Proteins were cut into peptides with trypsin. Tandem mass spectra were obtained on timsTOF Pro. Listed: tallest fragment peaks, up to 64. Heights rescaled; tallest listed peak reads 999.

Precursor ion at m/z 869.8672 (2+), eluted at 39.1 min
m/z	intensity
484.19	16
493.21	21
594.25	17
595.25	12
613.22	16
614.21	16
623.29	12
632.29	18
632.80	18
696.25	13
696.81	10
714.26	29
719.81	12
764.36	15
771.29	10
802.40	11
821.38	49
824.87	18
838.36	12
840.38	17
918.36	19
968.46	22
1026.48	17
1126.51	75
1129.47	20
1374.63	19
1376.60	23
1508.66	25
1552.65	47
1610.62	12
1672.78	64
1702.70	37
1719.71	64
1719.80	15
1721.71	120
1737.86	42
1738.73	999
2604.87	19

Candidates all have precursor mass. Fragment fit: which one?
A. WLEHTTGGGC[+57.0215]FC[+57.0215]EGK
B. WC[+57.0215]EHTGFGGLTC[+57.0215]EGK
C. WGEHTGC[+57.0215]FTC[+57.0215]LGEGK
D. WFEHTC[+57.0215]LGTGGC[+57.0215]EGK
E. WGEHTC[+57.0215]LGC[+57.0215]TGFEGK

B, sequence WC[+57.0215]EHTGFGGLTC[+57.0215]EGK.

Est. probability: 99%
Annotated peaks:
mz,ion
493.21,y4
594.25,y5
764.36,y7
821.38,y8
968.46,y9
1126.51,y11
632.29,y12^2
696.81,y13^2
1552.65,y14
613.22,b4
714.26,b5
771.29,b6
918.36,b7
623.29,y12-18^2
696.25,b5-18
1738.73,precursor
632.80,y12^2 isotope